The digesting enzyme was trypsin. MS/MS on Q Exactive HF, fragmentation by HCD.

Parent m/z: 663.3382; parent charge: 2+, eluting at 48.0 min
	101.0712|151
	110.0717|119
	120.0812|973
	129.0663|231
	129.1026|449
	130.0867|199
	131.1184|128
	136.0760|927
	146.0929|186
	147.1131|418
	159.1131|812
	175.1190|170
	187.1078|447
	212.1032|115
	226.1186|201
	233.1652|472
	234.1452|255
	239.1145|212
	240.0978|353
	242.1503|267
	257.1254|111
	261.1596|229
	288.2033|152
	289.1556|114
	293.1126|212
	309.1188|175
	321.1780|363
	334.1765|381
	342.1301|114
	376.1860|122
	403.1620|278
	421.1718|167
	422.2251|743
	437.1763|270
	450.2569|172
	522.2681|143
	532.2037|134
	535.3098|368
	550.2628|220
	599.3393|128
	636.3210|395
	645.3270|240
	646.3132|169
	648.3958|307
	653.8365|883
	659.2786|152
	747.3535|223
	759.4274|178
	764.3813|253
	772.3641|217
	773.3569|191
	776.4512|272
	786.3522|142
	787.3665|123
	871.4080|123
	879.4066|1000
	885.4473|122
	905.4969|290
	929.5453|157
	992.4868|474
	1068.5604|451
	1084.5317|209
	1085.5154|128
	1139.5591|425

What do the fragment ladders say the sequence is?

The uncharged mass of the precursor at m/z 663.3382 (2+) is 1324.662 Da.

Series: y; read from: C-terminus; start: water plus a proton (19.018):
y1 147.1131: +128.0953 = K
y? 450.2569: +303.1438 = a mass that would fit M(+15.99) + R
y? 636.3210: +186.0641 = a mass that would fit W, or A + D, or E + G
y? 764.3813: +128.0603 = Q
y? 879.4066: +115.0253 = D
y? 992.4868: +113.0802 = L/I
y? 1139.5591: +147.0723 = F
Whole peptide (MH+) minus the last y ion: 186.11 = a mass that would fit S + V

Reading the b ions from the N-terminus, with a proton (1.007) as the start:
b2 187.1078: +186.1005 = a mass that would fit S + V
b3 334.1765: +147.0687 = F

Putting the steps together: [186.1005 Da]FLDQ[186.0641 Da][303.1438 Da]K. This is not a full sequence. Read L as L or I.

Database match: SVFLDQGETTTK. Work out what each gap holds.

- SV: calculated 186.100, observed 186.1005
- GE: calculated 186.064, observed 186.0641
- TTT: calculated 303.143, observed 303.1438
Peptide mass: 1324.651 Da (calculated).

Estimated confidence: fairly confident, 90%
Fragment ions: y8 879.4066, immonium F 120.0812, a2 159.1131, y9 992.4868, y1-H2O 129.1026, b2 187.1078, y10 1139.5591, y1 147.1131, y6 636.3210, b3 334.1765, y7 764.3813, y1-NH3 130.0867, y4 450.2569, immonium Q 101.0712, FLD internal 376.1860
Likely interfering peptide: QQYEQLITSSK (2+), giving y2 234.1452, b2 257.1254, y3 321.1780, y4 422.2251, y5 535.3098, y6 648.3958, y7 776.4512, y8 905.4969, y9 1068.5604